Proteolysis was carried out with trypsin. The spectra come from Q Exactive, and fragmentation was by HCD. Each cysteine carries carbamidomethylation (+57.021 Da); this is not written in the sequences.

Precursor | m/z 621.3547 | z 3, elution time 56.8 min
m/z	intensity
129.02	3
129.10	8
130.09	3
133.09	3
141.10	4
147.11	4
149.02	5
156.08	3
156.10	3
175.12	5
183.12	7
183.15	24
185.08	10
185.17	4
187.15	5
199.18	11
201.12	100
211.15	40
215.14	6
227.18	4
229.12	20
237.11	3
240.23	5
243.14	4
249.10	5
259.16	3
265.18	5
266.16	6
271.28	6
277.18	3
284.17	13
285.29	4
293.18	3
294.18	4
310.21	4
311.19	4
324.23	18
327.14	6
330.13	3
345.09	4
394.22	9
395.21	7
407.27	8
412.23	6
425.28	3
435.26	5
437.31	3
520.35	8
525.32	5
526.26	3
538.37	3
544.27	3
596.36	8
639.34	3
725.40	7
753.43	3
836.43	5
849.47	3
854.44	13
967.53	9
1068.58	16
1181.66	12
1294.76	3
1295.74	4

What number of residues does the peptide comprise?
Peptide length = 16 residues.

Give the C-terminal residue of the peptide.
Lysine (K).

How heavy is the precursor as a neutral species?
1861.042 Da, where the mass equals 3 times (m/z − 1.00728).

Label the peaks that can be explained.
y1-H2O	129.10
y1-NH3	130.09
y1	147.11
int(PL-CO)	183.15
int(LT-CO)	187.15
int(LI-CO)	199.18
a2	201.12
int(PL)	211.15
int(LT)	215.14
int(LI)	227.18
b2	229.12
int(LE)	243.14
y2-H2O	266.16
y2	284.17
int(PLI)	324.23
int(EEA)	330.13
y3-H2O	394.22
y3-NH3	395.21
y3	412.23
int(PLIL)	437.31
y4	525.32
int(PLILT)	538.37
y5	596.36
y6	725.40
y7-H2O	836.43
b15-H2O++	849.47
y7	854.44
y8	967.53
y9	1068.58
y10	1181.66
y11	1294.76

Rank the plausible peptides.
  DLEPLILTIEEAIQHK | confident